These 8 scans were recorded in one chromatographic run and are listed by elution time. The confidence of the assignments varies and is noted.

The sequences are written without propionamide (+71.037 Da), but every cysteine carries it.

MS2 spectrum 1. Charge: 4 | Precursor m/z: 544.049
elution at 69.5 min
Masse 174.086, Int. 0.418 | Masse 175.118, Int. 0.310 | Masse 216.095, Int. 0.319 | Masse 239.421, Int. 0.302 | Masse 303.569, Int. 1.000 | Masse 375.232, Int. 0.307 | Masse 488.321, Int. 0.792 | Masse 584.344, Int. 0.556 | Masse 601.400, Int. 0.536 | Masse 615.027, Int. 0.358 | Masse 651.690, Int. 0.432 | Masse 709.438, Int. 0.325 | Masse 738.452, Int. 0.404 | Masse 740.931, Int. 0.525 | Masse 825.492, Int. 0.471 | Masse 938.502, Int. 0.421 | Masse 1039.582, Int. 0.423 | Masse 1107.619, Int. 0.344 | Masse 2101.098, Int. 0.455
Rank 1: NSQSYIQAIKDVSHLIISR picked at isotope +1 0.80; or NSQSYIQ(+0.98)AIKDVSHLIISR 0.10
Peak identities for the leading candidate: 175.118 is y_1, 375.232 is y_3, 488.321 is y_4, 601.400 is y_5, 738.452 is y_6, 825.492 is y_7, 1039.582 is y_9, 584.344 is y_10++, 615.027 is y_16+++, 174.086 is a_2, 216.095 is SQ internal

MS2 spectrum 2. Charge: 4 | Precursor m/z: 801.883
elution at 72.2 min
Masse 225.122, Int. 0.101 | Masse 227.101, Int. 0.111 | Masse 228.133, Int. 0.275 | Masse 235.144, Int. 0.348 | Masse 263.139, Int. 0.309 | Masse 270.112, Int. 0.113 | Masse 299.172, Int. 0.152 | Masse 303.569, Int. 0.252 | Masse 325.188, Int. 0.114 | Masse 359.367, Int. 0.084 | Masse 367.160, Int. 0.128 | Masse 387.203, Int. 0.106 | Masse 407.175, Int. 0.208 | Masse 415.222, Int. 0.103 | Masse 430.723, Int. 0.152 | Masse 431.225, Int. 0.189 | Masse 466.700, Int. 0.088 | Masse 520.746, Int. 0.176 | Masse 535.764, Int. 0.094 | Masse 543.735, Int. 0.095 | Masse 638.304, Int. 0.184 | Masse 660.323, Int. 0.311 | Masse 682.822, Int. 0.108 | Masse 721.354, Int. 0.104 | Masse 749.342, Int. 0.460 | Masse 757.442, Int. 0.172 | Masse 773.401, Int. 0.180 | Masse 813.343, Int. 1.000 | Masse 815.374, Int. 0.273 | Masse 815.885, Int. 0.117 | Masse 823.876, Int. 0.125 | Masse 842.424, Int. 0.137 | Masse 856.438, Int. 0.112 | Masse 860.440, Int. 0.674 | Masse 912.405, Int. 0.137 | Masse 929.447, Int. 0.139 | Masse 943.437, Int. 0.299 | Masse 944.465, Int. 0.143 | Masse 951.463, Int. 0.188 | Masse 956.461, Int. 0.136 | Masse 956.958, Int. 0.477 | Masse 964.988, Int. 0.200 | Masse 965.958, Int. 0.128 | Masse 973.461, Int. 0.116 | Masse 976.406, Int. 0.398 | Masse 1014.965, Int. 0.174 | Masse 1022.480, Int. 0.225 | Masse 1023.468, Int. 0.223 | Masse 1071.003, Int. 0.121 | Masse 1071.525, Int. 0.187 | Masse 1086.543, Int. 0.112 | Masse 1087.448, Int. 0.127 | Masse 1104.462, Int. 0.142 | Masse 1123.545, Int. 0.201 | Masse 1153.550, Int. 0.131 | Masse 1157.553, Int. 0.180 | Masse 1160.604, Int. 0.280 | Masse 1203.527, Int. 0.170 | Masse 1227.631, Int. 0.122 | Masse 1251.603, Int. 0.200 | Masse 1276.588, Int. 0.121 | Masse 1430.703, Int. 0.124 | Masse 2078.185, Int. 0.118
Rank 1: RYPGWLSPEACVQ(+0.98)AVQAAVQYPYDM(+15.99)GSK picked at isotope +2 0.80; or RYPGWLSPEACVQAVQ(+0.98)AAVQYPYDM(+15.99)GSK picked at isotope +2 0.05
Peak identities for the leading candidate: 813.343 is y_7, 407.175 is y_7++, 976.406 is y_8, 1104.462 is y_9, 1203.527 is y_10, 1023.468 is y_18++, 660.323 is b_5, 773.401 is b_6, 387.203 is b_6++, 860.440 is b_7, 430.723 is b_7++, 1086.543 is b_9, 1430.703 is b_12, 815.885 is b_14++, 929.447 is b_16++, 749.342 is y_7-CH4SO, 912.405 is y_8-CH4SO, 1087.448 is y_9-NH3, 543.735 is y_9-H2O++, 1014.965 is y_18-NH3++, 842.424 is b_7-H2O, 956.461 is b_17-NH3++, 227.101 is PE internal, 228.133 is VQ internal, 299.172 is AVQ internal, 431.225 is b_7++ 13C, 956.958 is b_17-NH3++ 13C

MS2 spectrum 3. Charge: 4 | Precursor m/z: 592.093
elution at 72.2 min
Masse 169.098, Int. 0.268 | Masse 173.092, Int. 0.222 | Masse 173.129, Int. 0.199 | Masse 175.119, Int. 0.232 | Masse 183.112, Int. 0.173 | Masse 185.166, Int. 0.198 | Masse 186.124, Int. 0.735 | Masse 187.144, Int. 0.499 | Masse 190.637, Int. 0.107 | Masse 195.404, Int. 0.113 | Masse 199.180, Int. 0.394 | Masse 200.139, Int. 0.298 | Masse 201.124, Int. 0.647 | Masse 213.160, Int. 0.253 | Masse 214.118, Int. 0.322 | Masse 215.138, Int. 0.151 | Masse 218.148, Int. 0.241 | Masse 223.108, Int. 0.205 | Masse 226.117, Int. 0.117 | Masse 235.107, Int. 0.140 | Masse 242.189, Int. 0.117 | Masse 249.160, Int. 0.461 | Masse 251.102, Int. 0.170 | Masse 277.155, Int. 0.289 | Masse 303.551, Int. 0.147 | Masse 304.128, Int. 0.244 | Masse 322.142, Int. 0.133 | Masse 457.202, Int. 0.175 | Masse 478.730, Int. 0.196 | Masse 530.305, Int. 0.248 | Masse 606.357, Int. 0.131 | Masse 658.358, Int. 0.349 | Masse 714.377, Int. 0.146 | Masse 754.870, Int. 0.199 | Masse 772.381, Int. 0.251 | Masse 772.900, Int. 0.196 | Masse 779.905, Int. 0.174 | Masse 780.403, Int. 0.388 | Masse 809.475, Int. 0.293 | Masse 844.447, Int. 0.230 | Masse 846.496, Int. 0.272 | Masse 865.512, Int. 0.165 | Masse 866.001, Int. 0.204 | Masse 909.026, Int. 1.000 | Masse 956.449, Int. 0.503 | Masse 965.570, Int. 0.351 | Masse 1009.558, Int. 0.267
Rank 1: ASYLLSLLRPQIYSELELKK picked at isotope +1 0.90
Modifications: none
Chemical formula: C110H182N26O31
Explained intensity: 22%
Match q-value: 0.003
Order not fixed by the main ion series: A1-Y3, L7-I12, S14-K20
Peak identities: 846.496 is y_7, 1009.558 is y_8, 865.512 is y_14++, 909.026 is y_15++, 606.357 is y_15+++, 965.570 is y_16++, 322.142 is b_3, 304.128 is b_3-H2O, 530.305 is b_5-H2O

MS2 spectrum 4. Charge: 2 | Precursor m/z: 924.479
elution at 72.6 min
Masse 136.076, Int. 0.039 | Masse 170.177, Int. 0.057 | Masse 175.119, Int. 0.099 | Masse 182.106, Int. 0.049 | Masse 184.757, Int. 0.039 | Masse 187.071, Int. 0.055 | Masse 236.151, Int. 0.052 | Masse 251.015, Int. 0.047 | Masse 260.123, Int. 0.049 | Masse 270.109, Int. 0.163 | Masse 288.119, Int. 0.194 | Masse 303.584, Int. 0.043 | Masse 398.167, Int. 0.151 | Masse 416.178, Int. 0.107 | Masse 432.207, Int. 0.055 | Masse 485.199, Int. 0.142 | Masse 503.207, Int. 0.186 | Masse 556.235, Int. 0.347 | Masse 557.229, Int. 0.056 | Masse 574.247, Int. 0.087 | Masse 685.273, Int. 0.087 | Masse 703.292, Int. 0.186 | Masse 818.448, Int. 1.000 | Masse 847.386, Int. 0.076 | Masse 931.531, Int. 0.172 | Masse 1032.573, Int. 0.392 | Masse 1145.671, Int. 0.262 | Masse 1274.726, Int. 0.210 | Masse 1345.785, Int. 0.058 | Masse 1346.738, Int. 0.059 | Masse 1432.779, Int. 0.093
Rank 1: (+27.99)-SATQSAEITIPVTFQAR 0.85; or anything else 0.15
Modifications: formylation on the N-terminus
Chemical formula: C80H130N22O28
Explained intensity: 88%
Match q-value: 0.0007
Order not fixed by the main ion series: S1-A2, P11-A16
Peak identities: 175.119 is y_1, 818.448 is y_7, 931.531 is y_8, 1032.573 is y_9, 1145.671 is y_10, 1274.726 is y_11, 1432.779 is y_13, 187.071 is b_2, 288.119 is b_3, 416.178 is b_4, 503.207 is b_5, 574.247 is b_6, 703.292 is b_7, 270.109 is b_3-H2O, 398.167 is b_4-H2O, 485.199 is b_5-H2O, 556.235 is b_6-H2O, 557.229 is b_6-NH3, 685.273 is b_7-H2O, 260.123 is a_3

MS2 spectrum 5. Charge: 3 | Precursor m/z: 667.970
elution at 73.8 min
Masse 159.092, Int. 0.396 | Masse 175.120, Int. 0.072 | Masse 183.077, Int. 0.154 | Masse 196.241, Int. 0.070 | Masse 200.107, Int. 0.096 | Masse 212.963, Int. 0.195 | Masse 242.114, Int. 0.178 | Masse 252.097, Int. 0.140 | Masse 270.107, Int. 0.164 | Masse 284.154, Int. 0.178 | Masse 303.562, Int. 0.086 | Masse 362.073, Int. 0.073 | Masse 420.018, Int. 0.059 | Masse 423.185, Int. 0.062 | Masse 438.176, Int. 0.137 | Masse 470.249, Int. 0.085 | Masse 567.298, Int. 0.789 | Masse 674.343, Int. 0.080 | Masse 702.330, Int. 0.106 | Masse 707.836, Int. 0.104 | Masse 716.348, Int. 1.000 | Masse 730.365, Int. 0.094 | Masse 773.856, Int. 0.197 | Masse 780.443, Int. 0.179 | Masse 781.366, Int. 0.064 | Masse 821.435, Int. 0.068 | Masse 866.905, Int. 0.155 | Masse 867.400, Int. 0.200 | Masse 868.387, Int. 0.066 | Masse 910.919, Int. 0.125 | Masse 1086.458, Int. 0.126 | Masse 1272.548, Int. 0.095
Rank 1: (+27.99)-GPSWDPFRDWYPAHSR 0.85; or anything else 0.15
Modifications: formylation on the N-terminus
Chemical formula: C93H120N26O25
Explained intensity: 78%
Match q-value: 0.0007
Order not fixed by the main ion series: G1-P2, P6-D9, H14-S15
Peak identities: 175.120 is y_1, 200.107 is y_3++, 470.249 is y_4, 567.298 is y_5, 284.154 is y_5++, 730.365 is y_6, 716.348 is y_11++, 773.856 is y_12++, 866.905 is y_13++, 183.077 is b_2, 270.107 is b_3, 1086.458 is b_9, 1272.548 is b_10, 707.836 is y_11-NH3++, 252.097 is b_3-H2O, 438.176 is b_4-H2O, 242.114 is a_3, 159.092 is imm(W), 867.400 is y_13++ 13C

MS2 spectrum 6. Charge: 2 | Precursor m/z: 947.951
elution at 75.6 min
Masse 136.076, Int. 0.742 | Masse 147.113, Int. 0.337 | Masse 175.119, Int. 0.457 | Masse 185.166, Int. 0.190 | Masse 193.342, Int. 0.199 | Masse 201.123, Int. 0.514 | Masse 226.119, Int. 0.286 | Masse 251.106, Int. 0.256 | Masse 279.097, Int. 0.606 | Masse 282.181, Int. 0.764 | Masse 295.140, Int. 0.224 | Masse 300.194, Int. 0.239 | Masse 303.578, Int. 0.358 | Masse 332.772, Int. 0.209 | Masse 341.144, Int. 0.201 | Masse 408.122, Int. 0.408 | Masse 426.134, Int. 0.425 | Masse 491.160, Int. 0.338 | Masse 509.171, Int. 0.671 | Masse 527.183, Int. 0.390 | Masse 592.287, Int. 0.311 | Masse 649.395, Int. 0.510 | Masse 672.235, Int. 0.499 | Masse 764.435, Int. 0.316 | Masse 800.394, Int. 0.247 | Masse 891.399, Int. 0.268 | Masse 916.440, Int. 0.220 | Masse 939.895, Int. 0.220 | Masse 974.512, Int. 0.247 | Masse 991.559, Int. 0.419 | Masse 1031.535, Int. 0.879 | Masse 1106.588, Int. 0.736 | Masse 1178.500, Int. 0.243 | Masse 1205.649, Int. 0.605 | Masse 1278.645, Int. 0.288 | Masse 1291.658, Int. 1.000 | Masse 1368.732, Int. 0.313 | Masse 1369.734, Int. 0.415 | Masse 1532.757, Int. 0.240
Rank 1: (+27.99)-SYM(+15.99)TYVDNIDNFLKK 0.85; or anything else 0.15
Modifications: formylation on the N-terminus and oxidation on M3
Chemical formula: C85H127N19O28S
Explained intensity: 52%
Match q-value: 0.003
Order not fixed by the main ion series: S1-Y2, N8-I9, N11-K14
Peak identities: 147.113 is y_1, 649.395 is y_5, 764.435 is y_6, 991.559 is y_8, 1106.588 is y_9, 1205.649 is y_10, 1368.732 is y_11, 279.097 is b_2, 426.134 is b_3, 527.183 is b_4, 974.512 is y_8-NH3, 800.394 is y_13-NH3++, 408.122 is b_3-H2O, 509.171 is b_4-H2O, 672.235 is b_5-H2O, 251.106 is a_2, 136.076 is imm(Y), 1369.734 is y_11 13C

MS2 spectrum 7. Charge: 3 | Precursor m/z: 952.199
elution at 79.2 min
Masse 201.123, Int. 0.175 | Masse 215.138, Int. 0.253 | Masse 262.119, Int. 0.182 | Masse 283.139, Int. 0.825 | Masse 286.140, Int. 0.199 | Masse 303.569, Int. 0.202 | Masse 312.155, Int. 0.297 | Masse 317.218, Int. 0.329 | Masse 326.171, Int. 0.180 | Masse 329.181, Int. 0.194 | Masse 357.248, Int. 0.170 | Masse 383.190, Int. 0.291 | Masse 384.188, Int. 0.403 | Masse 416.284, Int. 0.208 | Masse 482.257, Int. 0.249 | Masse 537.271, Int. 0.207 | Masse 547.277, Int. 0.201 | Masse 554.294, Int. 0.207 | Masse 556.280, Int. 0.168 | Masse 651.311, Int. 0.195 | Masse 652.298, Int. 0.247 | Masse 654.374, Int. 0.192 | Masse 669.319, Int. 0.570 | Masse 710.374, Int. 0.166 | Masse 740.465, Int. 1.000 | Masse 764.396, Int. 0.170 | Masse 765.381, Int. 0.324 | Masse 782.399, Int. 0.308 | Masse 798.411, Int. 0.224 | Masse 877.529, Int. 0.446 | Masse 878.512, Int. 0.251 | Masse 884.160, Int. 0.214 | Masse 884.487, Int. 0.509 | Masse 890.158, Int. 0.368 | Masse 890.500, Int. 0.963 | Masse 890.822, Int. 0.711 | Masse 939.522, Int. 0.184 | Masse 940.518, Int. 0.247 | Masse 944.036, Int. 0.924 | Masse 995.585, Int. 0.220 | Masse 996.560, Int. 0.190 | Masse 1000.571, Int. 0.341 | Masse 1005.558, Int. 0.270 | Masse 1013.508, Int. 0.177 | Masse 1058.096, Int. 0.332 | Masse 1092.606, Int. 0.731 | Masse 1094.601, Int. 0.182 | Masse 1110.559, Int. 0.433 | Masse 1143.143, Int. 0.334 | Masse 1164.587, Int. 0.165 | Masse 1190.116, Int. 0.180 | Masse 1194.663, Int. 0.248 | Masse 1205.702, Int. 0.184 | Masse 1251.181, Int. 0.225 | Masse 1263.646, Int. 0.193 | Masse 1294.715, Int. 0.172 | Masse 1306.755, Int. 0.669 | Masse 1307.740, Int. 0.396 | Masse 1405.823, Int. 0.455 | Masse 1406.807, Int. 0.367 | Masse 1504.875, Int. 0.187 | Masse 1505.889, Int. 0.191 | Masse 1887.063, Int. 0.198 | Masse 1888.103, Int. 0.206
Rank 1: SVPANTGLDLPVDAVVTLSQHPNIVGIK 0.90
Modifications: none
Chemical formula: C127H212N34O40
Explained intensity: 48%
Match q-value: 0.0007
Peptide ends: one end was not made by the enzyme
Order not fixed by the main ion series: S1-V2, P3-T6, G7-L8, P11-A14, S19-Q20, P22-I24, G26-K28
Peak identities: 317.218 is y_3, 416.284 is y_4, 740.465 is y_7, 877.529 is y_8, 1092.606 is y_10, 1205.702 is y_11, 1306.755 is y_12, 1405.823 is y_13, 1504.875 is y_14, 1887.063 is y_18, 944.036 is y_18++, 1000.571 is y_19++, 1058.096 is y_20++, 1143.143 is y_22++, 890.158 is y_26+++, 283.139 is PAN internal, 286.140 is GLD internal, 312.155 is PVD internal, 326.171 is DLP internal, 329.181 is LSQ internal, 383.190 is PVDA internal, 384.188 is PANT internal, 482.257 is PVDAV internal, 554.294 is PANTGL internal, 1505.889 is y_14 13C

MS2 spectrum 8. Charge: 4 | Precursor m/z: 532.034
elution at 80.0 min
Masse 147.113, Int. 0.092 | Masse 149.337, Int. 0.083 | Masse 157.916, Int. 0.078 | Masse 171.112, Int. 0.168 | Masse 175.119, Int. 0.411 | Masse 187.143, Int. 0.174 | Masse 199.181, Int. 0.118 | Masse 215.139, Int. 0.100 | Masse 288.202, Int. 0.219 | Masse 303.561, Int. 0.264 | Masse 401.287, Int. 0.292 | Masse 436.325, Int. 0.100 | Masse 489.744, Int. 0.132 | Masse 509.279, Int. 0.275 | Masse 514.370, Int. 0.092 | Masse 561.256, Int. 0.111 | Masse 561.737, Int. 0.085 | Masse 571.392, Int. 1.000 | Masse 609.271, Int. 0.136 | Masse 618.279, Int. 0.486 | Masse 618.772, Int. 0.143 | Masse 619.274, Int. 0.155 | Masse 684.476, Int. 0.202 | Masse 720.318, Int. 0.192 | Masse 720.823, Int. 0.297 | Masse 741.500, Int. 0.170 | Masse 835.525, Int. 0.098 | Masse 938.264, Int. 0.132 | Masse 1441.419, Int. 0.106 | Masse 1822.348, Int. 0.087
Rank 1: AEHLDHVM(+15.99)FRMGLLAVLR picked at isotope +1 0.60; or AEHLDHVMFRM(+15.99)GLLAVLR picked at isotope +1 0.30; or anything else 0.10
Peak identities for the leading candidate: 175.119 is y_1, 288.202 is y_2, 571.392 is y_5, 684.476 is y_6, 741.500 is y_7, 720.823 is b_12++, 618.279 is b_10-NH3++, 171.112 is GL internal

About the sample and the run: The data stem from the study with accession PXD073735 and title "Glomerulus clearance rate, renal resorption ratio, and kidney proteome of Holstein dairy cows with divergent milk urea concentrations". Sample organism: Bos taurus. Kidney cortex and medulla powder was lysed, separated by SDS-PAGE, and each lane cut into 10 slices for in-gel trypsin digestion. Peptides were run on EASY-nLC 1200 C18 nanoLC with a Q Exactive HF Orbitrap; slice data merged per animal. Experimental condition: strain: German Holstein; material: kidney cortex and medulla; medium: total mixed ration, 15% crude protein. The protein sample was treated with trypsin for digestion. Instrument for these spectra: Q Exactive HF.